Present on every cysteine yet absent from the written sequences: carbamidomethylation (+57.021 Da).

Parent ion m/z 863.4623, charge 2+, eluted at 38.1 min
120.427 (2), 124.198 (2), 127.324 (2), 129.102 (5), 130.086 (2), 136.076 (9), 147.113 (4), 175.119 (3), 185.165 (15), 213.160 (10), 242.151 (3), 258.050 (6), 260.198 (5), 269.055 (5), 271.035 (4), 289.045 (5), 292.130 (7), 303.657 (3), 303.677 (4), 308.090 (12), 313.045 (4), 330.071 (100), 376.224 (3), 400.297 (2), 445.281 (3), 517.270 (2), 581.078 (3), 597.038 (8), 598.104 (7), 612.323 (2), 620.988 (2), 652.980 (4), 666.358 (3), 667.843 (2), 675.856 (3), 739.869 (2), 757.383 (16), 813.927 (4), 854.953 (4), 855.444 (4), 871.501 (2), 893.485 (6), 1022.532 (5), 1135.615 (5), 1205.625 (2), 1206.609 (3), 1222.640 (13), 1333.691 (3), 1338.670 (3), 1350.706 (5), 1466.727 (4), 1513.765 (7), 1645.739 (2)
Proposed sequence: VIYQSLEGAVQAGQLK + a sodium ion in place of a proton (+21.982 Da) (site open)
P(correct): 0.90
From protein: Plectin (Plec, Q9QXS1)
Fragment assignments: 129.102 is y1-H2O, 130.086 is y1-NH3, 136.076 is Imm-Y, 147.113 is y1, 185.165 is a2, 213.160 is b2, 260.198 is y2, 376.224 is b3, 445.281 is y4, 675.856 is y13^2, 757.383 is y14^2, 813.927 is y15^2, 854.953 is precursor-NH3^2, 871.501 is y9, 1022.532 is y10, 1135.615 is y11, 1205.625 is y12-NH3, 1222.640 is y12, 1338.670 is b13, 1350.706 is y13, 1466.727 is b14, 1513.765 is y14

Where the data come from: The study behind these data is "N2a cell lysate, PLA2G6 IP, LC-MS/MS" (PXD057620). The sample was sourced from Mus musculus. Recorded for this sample: strain: N2a; material: cell lysate; treatment: PLA2G6 antibody pull-down; medium: DMEM with 10% fetal bovine serum; extract: co-immunoprecipitation, in-gel trypsin digest. enzyme=trypsin. Fragment spectra were generated by HCD and measured on Q Exactive.